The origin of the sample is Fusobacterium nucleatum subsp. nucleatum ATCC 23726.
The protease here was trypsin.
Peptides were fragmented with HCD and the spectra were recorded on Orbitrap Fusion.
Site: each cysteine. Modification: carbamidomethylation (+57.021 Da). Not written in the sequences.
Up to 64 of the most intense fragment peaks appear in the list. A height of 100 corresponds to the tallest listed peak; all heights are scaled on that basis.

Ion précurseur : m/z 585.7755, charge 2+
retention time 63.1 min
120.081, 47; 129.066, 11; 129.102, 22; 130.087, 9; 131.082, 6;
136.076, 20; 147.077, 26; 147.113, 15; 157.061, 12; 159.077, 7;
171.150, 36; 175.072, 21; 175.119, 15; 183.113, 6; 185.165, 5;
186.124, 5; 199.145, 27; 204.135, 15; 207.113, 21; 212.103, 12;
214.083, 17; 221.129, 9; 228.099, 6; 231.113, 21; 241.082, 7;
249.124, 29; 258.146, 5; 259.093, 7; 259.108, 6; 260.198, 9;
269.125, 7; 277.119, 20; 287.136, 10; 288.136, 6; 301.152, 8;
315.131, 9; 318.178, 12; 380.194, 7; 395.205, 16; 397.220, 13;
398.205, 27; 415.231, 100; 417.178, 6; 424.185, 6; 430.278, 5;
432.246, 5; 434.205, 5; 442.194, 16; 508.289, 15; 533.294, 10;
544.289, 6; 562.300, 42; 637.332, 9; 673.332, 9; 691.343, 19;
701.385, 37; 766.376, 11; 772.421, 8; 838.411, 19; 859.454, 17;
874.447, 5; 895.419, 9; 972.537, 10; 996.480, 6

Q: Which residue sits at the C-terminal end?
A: Lysine, symbol K.

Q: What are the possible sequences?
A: SSGTFEFPNGK - firm, 99%

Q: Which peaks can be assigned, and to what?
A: 120.081: imm. F | 129.102: y1-H2O | 130.087: y1-NH3 | 131.082: int. GT-CO | 147.077: a2 | 147.113: y1 | 157.061: b2-H2O | 159.077: int. GT | 175.072: b2 | 186.124: y2-H2O | 204.135: y2 | 212.103: int. PN | 214.083: b3-H2O | 221.129: int. TF-CO | 231.113: int. TF-H2O | 249.124: int. TF | 259.108: int. FE-H2O | 269.125: int. PNG | 277.119: int. FE | 301.152: y3-NH3 | 315.131: b4-H2O | 318.178: y3 | 397.220: y4-H2O | 398.205: y4-NH3 | 415.231: y4 | 424.185: int. FEF | 562.300: y5 | 673.332: y6-H2O | 691.343: y6 | 838.411: y7 | 996.480: y9